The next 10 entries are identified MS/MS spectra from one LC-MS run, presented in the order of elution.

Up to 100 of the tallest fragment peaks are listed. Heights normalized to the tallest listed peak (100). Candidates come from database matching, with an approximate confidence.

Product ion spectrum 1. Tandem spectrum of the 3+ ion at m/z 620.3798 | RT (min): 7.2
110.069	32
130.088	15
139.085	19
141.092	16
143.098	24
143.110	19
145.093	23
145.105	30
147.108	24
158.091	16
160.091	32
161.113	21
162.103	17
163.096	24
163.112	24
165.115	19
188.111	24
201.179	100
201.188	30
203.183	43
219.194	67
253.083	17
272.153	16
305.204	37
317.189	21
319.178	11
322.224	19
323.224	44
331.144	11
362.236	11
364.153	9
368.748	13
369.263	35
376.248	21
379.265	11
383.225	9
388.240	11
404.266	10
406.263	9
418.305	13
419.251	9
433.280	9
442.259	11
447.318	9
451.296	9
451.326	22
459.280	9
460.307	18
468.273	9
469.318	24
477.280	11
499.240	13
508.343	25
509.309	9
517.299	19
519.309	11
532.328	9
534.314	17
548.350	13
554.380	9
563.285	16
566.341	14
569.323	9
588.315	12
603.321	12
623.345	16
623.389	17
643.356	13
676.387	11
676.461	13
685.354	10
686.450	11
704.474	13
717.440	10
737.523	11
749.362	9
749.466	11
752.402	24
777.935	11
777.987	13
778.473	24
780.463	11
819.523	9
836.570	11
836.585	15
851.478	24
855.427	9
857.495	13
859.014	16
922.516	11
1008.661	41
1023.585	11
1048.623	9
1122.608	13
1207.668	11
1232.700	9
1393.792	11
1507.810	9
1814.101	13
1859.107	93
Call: (itraq8)-K(itraq8)VTAVEDGK(itraq8)
Conf.: 90%
Calculated mass: 1858.1292 Da | Error: -6.2 ppm | Explained intensity: 14% | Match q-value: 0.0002 | Neutral mass: 1858.118 Da
Ion assignments: 369.263 = b1++ | 451.326 = y1 | 460.307 = b3-H2O++ | 469.318 = b3++ | 508.343 = y2 | 554.380 = b5++ | 737.523 = b1 | 752.402 = y4 | 836.585 = b2 | 851.478 = y5 | 922.516 = y6 | 1008.661 = b4

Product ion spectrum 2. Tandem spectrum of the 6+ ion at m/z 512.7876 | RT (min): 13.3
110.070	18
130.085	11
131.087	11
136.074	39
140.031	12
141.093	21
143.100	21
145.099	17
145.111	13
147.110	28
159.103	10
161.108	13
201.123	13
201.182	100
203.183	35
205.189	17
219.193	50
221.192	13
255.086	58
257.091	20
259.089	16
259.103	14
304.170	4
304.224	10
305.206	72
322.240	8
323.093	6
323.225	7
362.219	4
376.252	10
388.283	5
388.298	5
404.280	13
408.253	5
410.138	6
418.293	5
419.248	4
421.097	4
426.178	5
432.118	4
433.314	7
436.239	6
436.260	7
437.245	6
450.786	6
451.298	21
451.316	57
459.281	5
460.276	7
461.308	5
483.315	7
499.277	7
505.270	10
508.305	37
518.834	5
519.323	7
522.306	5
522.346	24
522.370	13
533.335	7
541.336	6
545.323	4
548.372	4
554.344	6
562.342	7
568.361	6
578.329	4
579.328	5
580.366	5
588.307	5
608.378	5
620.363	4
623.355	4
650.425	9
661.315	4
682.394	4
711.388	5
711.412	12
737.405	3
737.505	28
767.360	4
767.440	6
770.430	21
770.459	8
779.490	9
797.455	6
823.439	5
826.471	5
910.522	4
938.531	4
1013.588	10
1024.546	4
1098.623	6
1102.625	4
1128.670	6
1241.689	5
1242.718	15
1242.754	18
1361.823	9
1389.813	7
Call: (itraq8)-K(itraq8)YDLNFK(itraq8)EENNNGAAK(itraq8)
Conf.: 98%
Calculated mass: 3070.7122 Da | Error: -9.8 ppm | Explained intensity: 18% | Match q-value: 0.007 | Neutral mass: 3070.682 Da
Ion assignments: 136.074 = imm. Y | 450.786 = b2++ | 451.316 = y1 | 508.305 = b3++ | 522.346 = y2 | 650.425 = y4 | 737.505 = b1 | 1128.670 = b4 | 1242.718 = b5 | 1389.813 = b6

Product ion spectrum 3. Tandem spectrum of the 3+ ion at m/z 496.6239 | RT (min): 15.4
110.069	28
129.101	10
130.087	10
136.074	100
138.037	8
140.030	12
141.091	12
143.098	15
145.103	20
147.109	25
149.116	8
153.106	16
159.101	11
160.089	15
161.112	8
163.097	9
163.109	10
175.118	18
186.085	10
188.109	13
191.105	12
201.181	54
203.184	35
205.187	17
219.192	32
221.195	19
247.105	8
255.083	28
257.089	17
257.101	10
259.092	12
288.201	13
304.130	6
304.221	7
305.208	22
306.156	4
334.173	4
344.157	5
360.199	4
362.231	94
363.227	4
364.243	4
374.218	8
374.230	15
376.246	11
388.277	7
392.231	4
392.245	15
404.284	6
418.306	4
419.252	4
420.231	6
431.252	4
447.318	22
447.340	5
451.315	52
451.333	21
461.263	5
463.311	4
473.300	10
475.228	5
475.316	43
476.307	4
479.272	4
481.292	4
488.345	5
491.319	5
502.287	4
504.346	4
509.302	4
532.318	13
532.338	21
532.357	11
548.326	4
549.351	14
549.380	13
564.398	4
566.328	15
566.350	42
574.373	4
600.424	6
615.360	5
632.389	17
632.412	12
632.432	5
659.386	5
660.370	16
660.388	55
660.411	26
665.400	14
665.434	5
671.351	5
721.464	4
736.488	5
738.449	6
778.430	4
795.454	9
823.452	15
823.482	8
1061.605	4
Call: (itraq8)-GIGQYVDK(itraq8)
Conf.: 99%
Calculated mass: 1486.8605 Da | Error: -7.1 ppm | Explained intensity: 34% | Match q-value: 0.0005 | Protein's organism: Arachis hypogaea | Neutral mass: 1486.850 Da
Ion assignments: 136.074 = imm. Y | 305.208 = whole tag | 362.231 = b1 | 447.318 = a2 | 451.315 = y1 | 475.316 = b2 | 504.346 = a3 | 532.338 = b3 | 548.326 = y2-H2O | 566.350 = y2 | 660.388 = b4 | 665.400 = y3 | 823.452 = b5

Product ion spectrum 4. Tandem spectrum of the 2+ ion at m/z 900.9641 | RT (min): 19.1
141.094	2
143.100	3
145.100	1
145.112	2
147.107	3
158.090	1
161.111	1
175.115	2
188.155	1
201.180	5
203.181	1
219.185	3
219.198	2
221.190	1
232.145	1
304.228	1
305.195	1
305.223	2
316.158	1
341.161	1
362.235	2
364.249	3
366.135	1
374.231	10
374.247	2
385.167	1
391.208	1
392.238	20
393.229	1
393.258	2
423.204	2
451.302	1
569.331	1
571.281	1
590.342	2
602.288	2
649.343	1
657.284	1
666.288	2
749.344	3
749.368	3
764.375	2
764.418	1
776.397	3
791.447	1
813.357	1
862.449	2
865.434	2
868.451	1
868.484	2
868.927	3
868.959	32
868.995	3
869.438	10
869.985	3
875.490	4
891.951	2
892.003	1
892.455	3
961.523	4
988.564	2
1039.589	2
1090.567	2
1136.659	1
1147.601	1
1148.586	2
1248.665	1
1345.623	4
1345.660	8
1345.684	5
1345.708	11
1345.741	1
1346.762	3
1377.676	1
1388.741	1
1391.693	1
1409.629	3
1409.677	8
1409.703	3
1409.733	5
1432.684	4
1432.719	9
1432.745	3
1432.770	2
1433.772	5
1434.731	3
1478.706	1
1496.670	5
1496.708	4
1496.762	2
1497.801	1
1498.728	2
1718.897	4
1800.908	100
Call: (itraq8)-SPTGEVIFGGETM(ox)R
Conf.: 90%
Calculated mass: 1799.9031 Da | Error: +5.9 ppm | Explained intensity: 50% | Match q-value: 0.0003 | Neutral mass: 1799.914 Da
Ion assignments: 158.090 = y1-NH3 | 364.249 = a1 | 392.238 = b1 | 423.204 = y3 | 590.342 = b3 | 602.288 = y6-CH4SO | 666.288 = y6 | 776.397 = b5 | 813.357 = y7 | 862.449 = y8-CH4SO | 868.959 = prec-CH4SO++ | 875.490 = b6 | 891.951 = prec-H2O++ | 892.455 = prec-NH3++ | 988.564 = b7 | 1345.684 = y13-CH4SO | 1409.677 = y13 | 1800.908 = prec

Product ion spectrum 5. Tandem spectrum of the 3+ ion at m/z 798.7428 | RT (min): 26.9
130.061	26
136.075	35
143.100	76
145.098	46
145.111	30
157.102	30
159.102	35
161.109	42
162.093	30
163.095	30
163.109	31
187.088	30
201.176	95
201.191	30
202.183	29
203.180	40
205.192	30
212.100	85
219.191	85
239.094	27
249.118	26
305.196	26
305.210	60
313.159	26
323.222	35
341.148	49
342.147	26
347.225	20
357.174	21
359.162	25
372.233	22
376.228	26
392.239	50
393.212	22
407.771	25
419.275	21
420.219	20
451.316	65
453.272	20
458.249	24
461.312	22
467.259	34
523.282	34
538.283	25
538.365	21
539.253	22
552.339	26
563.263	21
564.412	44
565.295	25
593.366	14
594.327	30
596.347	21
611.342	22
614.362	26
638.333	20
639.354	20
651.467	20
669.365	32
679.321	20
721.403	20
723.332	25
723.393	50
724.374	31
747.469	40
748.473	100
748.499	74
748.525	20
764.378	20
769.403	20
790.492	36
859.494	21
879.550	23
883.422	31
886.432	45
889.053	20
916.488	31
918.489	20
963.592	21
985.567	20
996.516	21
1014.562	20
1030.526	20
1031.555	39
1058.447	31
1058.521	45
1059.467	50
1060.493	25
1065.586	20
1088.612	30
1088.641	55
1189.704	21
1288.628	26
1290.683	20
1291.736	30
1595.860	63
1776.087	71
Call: (itraq8)-SMAEYGDFTPNEPSIK(itraq8)
Conf.: 90%
Calculated mass: 2393.2034 Da | Error: +1.3 ppm | Explained intensity: 14% | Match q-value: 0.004 | Neutral mass: 2393.207 Da
Ion assignments: 136.075 = imm. Y | 305.210 = whole tag | 392.239 = b1 | 451.316 = y1 | 523.282 = b2 | 564.412 = y2 | 594.327 = b3 | 748.499 = y4 | 886.432 = b5 | 1088.612 = y7

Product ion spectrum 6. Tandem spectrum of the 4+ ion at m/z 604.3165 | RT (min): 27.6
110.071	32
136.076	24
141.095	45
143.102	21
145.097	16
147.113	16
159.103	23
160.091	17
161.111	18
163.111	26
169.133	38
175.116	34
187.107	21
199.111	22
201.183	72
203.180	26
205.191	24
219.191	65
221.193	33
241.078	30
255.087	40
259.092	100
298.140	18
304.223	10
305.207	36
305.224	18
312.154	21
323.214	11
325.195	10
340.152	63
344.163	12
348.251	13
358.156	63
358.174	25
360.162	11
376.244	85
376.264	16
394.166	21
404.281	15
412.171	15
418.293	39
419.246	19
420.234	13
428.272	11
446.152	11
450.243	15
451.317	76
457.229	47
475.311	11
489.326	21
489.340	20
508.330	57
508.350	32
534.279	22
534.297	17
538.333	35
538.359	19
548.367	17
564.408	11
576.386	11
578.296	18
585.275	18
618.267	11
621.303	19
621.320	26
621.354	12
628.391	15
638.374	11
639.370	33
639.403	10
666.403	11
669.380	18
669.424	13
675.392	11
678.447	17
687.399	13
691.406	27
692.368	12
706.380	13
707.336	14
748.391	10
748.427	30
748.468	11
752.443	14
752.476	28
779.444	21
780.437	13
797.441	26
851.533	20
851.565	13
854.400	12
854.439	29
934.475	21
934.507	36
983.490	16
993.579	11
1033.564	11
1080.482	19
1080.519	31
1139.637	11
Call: (itraq8)-AISDGADVIDC(cam)PVQMSK(itraq8)
Conf.: 99%
Calculated mass: 2413.2443 Da | Error: -3.0 ppm | Explained intensity: 17% | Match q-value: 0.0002 | Neutral mass: 2413.237 Da
Ion assignments: 348.251 = a1 | 376.244 = b1 | 451.317 = y1 | 489.340 = b2 | 538.359 = y2 | 548.367 = a3 | 669.380 = y3 | 691.406 = b4 | 748.427 = b5 | 779.444 = y4-H2O | 780.437 = y4-NH3 | 797.441 = y4 | 934.475 = b7 | 993.579 = y6 | 1033.564 = b8

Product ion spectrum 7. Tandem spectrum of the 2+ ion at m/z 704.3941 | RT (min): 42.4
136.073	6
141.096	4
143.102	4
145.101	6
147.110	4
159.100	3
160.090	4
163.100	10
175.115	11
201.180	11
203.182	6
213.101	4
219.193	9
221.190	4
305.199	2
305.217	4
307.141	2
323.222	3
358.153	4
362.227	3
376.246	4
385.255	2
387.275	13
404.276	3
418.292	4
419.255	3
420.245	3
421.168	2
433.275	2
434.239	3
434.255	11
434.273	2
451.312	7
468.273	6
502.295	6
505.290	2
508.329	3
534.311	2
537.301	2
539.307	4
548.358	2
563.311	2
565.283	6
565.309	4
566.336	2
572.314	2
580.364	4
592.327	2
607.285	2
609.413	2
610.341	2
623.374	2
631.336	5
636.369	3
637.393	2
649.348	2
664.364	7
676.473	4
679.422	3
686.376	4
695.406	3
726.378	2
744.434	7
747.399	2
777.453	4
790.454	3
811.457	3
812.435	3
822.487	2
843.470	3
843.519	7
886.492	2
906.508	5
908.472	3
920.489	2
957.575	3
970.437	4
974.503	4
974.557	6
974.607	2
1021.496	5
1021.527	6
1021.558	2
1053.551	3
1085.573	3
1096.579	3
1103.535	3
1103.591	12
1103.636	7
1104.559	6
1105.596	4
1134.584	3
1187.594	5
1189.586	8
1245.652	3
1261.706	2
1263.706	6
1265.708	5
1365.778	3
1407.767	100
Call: (itraq8)-EMVIEDLVR
Conf.: 90%
Calculated mass: 1406.7746 Da | Error: -0.7 ppm | Explained intensity: 14% | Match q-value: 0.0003 | Neutral mass: 1406.774 Da
Ion assignments: 387.275 = y3 | 434.255 = b1 | 502.295 = y4 | 537.301 = a2 | 631.336 = y5 | 636.369 = a3 | 664.364 = b3 | 744.434 = y6 | 777.453 = b4 | 906.508 = b5 | 1021.527 = b6 | 1134.584 = b7

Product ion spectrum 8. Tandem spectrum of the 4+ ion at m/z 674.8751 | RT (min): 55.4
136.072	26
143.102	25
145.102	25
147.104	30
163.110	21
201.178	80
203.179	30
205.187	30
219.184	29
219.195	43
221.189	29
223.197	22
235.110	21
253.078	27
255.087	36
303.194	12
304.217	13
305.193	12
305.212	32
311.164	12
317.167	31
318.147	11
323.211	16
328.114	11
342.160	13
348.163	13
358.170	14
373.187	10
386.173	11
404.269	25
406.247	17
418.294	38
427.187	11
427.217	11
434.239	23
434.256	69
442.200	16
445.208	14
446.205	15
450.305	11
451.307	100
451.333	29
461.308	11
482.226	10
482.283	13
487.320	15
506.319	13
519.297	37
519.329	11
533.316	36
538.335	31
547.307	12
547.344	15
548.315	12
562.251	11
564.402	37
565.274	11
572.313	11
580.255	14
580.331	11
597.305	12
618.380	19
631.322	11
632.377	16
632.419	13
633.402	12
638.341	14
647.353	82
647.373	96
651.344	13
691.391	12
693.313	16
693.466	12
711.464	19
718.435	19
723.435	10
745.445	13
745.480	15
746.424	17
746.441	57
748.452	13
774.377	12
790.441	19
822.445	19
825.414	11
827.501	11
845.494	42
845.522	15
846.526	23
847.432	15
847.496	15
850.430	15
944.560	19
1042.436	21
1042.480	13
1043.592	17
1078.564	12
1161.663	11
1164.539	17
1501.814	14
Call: (itraq8)-EVNVVVPPYSFTSFDFLK(itraq8)
Conf.: 99%
Calculated mass: 2695.4723 Da | Error: -0.4 ppm | Explained intensity: 21% | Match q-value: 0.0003 | Neutral mass: 2695.471 Da
Ion assignments: 305.212 = whole tag | 434.256 = b1 | 533.316 = b2 | 564.402 = y2 | 572.313 = y7-H2O++ | 647.373 = b3 | 711.464 = y3 | 746.441 = b4 | 827.501 = b5-H2O | 845.494 = b5 | 944.560 = b6 | 1043.592 = y6-NH3 | 1161.663 = y7

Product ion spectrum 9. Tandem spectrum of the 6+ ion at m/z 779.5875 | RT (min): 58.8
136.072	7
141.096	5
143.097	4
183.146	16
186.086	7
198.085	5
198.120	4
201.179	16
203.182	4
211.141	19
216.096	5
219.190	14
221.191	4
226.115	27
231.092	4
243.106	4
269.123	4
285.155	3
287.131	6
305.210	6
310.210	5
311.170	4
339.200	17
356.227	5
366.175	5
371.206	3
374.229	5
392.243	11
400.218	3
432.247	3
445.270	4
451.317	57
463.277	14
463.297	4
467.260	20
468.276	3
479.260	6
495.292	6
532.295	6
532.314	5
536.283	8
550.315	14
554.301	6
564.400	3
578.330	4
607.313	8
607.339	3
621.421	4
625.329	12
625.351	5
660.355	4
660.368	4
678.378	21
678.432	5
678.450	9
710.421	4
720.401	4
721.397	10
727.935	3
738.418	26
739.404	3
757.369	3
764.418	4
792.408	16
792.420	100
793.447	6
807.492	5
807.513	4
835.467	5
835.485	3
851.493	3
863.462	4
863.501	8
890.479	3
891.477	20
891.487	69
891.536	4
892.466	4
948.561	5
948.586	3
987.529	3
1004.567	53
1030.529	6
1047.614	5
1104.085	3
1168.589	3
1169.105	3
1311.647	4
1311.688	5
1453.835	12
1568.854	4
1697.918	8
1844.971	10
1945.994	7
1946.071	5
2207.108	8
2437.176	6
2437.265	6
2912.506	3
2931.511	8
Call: (itraq8)-SASQNVIPQLQSALPLVGQTEFNTFEDVRDLYEGGIK(itraq8)
Conf.: 99%
Calculated mass: 4671.4646 Da | Error: +3.6 ppm | Explained intensity: 59% | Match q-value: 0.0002 | Protein's organism: Arachis hypogaea | Neutral mass: 4671.481 Da
Ion assignments: 186.086 = int(GQ) | 198.085 = int(SQ-H2O) | 216.096 = int(SQ) | 285.155 = int(VGQ) | 305.210 = whole tag | 310.210 = int(VIP) | 339.200 = int(IPQ) | 371.206 = int(DVR) | 392.243 = b1 | 400.218 = int(LQSA) | 445.270 = b2-H2O | 451.317 = y1 | 463.277 = b2 | 467.260 = int(PQLQ) | 495.292 = int(PLVGQ) | 532.295 = b3-H2O | 550.315 = b3 | 564.400 = y2 | 621.421 = y3 | 625.329 = int(PQLQSA) | 660.368 = b4-H2O | 678.378 = b4 | 678.450 = y4 | 764.418 = a5 | 792.420 = b5 | 807.492 = y5 | 891.487 = b6 | 987.529 = b7-NH3 | 1004.567 = b7 | 1030.529 = y15++ | 1104.085 = y16++ | 1168.589 = y17++ | 1311.647 = y20++ | 1453.835 = y10 | 1568.854 = y11 | 1697.918 = y12 | 1844.971 = y13 | 1945.994 = y14 | 2207.108 = y16 | 2437.176 = y18 | 2931.511 = y23

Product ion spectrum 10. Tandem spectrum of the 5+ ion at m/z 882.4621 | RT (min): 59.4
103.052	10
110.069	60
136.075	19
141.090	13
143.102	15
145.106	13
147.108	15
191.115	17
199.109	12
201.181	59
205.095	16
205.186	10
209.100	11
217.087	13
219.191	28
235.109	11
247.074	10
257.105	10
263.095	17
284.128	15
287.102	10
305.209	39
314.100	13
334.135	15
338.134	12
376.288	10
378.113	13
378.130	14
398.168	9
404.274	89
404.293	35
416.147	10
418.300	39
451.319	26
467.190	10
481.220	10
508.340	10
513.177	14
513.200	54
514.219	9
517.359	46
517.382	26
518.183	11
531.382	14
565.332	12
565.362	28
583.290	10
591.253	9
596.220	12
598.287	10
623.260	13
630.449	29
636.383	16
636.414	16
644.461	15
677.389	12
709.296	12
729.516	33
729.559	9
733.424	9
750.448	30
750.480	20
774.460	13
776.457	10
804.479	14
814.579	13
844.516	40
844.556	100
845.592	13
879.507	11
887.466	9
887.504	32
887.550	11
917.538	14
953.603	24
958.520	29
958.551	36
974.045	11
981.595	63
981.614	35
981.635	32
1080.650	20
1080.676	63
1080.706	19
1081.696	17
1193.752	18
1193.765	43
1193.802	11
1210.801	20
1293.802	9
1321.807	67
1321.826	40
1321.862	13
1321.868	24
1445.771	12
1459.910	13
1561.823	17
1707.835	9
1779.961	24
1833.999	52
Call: (itraq8)-VIIVDHVLQPEGNDLFDDTGFAFDMMLLAHNAGGK(itraq8)
Conf.: 99%
Calculated mass: 4407.2493 Da | Error: +5.6 ppm | Explained intensity: 41% | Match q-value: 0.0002 | Neutral mass: 4407.274 Da
Ion assignments: 110.069 = imm. H | 287.102 = int(GND) | 376.288 = a1 | 378.113 = int(DMM) | 378.130 = int(FDD) | 398.168 = int(PEGN) | 404.274 = b1 | 451.319 = y1 | 508.340 = y2 | 517.359 = b2 | 565.362 = y3 | 630.449 = b3 | 729.516 = b4 | 733.424 = y5-NH3 | 750.448 = y5 | 774.460 = b11++ | 844.556 = b5 | 887.504 = y6 | 953.603 = a6 | 958.551 = y7 | 974.045 = b15++ | 981.595 = b6 | 1080.676 = b7 | 1193.752 = b8 | 1321.807 = b9 | 1561.823 = y12 | 1833.999 = b14

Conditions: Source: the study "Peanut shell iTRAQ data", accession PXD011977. Species sampled: Arachis hypogaea. Sample details: run type: fraction series; material: shell; extract: high-pH reversed-phase peptide fraction; itraq channels: mixed treatment conditions. Cleaved with trypsin. Instrument used: TripleTOF 5600.